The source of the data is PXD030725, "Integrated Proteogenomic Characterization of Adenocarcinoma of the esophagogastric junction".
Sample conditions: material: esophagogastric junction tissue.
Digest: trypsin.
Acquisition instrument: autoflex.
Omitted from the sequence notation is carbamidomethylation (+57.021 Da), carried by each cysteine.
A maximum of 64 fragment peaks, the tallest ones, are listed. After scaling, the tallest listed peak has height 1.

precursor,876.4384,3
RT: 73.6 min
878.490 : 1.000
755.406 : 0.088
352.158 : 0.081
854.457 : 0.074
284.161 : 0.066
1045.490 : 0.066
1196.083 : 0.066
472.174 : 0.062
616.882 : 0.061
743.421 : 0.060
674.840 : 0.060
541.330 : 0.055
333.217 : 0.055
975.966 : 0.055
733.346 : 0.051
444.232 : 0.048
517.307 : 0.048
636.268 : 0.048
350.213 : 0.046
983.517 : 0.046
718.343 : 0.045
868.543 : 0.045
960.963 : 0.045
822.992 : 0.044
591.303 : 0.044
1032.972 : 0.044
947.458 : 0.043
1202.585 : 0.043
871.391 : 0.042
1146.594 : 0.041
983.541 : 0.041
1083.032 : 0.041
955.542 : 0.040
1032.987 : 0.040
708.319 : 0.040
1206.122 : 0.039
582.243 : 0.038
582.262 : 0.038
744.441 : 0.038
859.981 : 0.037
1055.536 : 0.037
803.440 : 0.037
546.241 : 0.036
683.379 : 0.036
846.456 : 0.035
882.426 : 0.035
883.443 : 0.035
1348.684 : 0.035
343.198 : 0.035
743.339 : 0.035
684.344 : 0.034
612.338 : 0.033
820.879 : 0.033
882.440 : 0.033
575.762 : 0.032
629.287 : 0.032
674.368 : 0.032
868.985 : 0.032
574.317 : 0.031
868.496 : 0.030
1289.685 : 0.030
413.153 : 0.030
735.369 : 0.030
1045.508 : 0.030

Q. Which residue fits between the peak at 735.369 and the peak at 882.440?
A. The observed gap, 147.071, agrees with the residue mass of phenylalanine (F), 147.068.

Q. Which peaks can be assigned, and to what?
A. 517.31 is y4 | 755.41 is y6 | 868.50 is y7 | 983.52 is y8 | 1146.59 is y9 | 1348.68 is y11 | 674.84 is y11++ | 1032.99 is y17++ | 1196.08 is y20++ | 350.21 is b3 | 735.37 is b7 | 882.44 is b8 | 1045.51 is b9 | 718.34 is b7-NH3 | 871.39 is b15-H2O++ | 883.44 is b8 iso1

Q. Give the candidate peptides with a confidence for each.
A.
1. HVLNVDGFYFSTTYDLTHTLQR - very strong

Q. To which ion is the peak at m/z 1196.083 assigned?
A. The peak at m/z 1196.083 is the ion y20++, which here means the last 20 residues (LNVDGFYFSTTYDLTHTLQR), charge 2+.

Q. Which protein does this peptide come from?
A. Phosphatidylinositol-3-phosphatase SAC1 (SACM1L, Q9NTJ5), residues 124 to 145.